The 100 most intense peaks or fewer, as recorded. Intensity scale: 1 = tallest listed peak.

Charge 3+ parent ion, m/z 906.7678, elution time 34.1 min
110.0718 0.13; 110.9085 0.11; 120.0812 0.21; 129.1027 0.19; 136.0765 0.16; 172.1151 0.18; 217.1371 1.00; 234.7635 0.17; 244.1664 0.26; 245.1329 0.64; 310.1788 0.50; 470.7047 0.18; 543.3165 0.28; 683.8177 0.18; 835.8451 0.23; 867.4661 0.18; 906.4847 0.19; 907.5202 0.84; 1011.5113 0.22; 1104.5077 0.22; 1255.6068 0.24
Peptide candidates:
#1 MLVATTHLGSENVNFQM(ox)EQYVYK 60%
Peak labels: 217.14 = a2; 245.13 = b2; 310.18 = y2; 1011.51 = b10; 1104.51 = y8; 120.08 = imm F; 129.10 = y1-H2O; 867.47 = b8; 136.08 = imm Y; 110.07 = imm H

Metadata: Sample organism: Drosophila melanogaster. Conditions of this sample: strain: Schneider 2 (S2) cells; material: cultured cells; medium: Sf-900II serum-free medium. Digestion: trypsin.